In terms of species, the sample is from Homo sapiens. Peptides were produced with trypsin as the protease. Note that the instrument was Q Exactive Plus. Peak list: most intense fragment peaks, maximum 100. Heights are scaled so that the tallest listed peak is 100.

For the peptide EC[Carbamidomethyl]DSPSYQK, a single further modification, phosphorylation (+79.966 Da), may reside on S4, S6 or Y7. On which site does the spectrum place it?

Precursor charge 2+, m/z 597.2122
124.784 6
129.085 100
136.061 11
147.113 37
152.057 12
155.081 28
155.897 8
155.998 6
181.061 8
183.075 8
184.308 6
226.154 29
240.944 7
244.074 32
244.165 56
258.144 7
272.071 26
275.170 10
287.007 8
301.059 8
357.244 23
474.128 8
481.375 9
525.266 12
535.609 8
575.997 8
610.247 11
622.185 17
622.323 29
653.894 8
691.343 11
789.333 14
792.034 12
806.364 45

It is S4, and not S6, that fits y4 at 525.266 and y5 at 622.323. The evidence from y4 at 525.266 and y5 at 622.323 fits S4 and not Y7. Modification site S4, peptide EC[Carbamidomethyl]DS[Phospho]PSYQK.

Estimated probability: 99%
Peaks accounted for: 147.11: y1; 275.17: y2; 525.27: y4; 622.32: y5; 789.33: y6; 258.14: y2-NH3; 691.34: y6-H3PO4; 806.36: y7-H3PO4; 272.07: b2-H2O; 474.13: b4-H3PO4